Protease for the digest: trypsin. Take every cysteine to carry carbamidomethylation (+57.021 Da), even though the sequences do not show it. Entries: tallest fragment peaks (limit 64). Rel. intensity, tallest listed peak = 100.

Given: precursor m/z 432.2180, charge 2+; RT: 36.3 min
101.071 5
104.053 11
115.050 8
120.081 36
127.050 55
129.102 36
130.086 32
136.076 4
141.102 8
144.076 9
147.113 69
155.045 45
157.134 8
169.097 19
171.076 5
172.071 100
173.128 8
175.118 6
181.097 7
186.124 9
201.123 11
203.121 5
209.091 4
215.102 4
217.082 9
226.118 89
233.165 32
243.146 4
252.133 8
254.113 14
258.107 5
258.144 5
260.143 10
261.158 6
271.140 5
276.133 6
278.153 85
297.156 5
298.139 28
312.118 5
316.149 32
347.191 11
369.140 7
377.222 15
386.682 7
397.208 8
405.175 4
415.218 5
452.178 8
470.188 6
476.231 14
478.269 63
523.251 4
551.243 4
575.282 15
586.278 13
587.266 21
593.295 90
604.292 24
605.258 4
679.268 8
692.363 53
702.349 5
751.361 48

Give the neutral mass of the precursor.
The m/z less the proton mass (1.00728), all multiplied by 2, is 862.421 Da.

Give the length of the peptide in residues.
It contains 8 residues.

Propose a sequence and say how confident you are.
GNVDTVMK
Match confidence: confident, 99%
Alternative assignments: nothing close

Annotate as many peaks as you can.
{"immonium M": 104.053, "y1-H2O": 129.102, "y1-NH3": 130.086, "a2": 144.076, "y1": 147.113, "b2-NH3": 155.045, "b2": 172.071, "internal TV-CO": 173.128, "internal TV": 201.123, "internal VD": 215.102, "internal DT": 217.082, "a3": 243.146, "b3-NH3": 254.113, "y2-H2O": 260.143, "b3": 271.140, "y2": 278.153, "internal VDT-H2O": 298.139, "internal VDT": 316.149, "b4-NH3": 369.140, "y3": 377.222, "internal VDTV": 415.218, "b5-NH3": 470.188, "y4": 478.269, "y5-H2O": 575.282, "b6": 586.278, "y5": 593.295, "y6": 692.363}